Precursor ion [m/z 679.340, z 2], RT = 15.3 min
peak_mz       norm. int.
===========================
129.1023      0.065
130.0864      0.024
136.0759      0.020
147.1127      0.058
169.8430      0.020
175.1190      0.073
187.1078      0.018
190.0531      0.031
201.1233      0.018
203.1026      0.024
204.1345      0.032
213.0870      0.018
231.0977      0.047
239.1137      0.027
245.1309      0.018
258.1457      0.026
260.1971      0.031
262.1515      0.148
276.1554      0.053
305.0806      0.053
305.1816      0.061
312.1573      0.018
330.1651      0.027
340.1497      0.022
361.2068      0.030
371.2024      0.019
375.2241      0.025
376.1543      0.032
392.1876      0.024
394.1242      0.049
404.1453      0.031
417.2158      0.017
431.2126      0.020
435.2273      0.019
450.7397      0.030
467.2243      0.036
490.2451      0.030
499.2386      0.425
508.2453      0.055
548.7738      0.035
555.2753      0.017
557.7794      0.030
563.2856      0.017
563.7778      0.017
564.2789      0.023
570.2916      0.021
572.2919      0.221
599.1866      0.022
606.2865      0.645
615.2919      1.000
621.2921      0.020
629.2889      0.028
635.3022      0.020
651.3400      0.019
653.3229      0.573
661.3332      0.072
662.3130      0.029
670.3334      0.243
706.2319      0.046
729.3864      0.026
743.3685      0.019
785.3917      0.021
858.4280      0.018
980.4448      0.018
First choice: VDREERPDVDK
Posterior probability: 0.99
PTMs: none | Elemental formula: C55H92N18O22 | Calculated monoisotopic mass: 1356.6634 Da | Explained intensity: 40% | Cleavages seen: 8 of 10 | Observed mass: 1356.665 Da | Order not shown by the fragments: V1-D2, P7-D8
Fragment matches: 147.1127 -> y1, 361.2068 -> y3, 729.3864 -> y6, 858.4280 -> y7, 572.2919 -> y9(2+), 371.2024 -> b3, 629.2889 -> b5, 785.3917 -> b6, 499.2386 -> b8(2+), 548.7738 -> b9(2+), 606.2865 -> b10(2+), 129.1023 -> y1-18, 130.0864 -> y1-17, 555.2753 -> y5-18, 563.2856 -> y9-18(2+), 563.7778 -> y9-17(2+), 621.2921 -> y10-17(2+), 980.4448 -> b8-17, 187.1078 -> a2, 670.3334 -> p-18(2+), 312.1573 -> internal PDV, 564.2789 -> y9-17(2+) isotope

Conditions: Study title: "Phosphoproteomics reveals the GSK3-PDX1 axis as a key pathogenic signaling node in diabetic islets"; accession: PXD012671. Organisms in this study: Homo sapiens and Mus musculus. Proteolysis: trypsin. Acquisition: HCD on Q Exactive.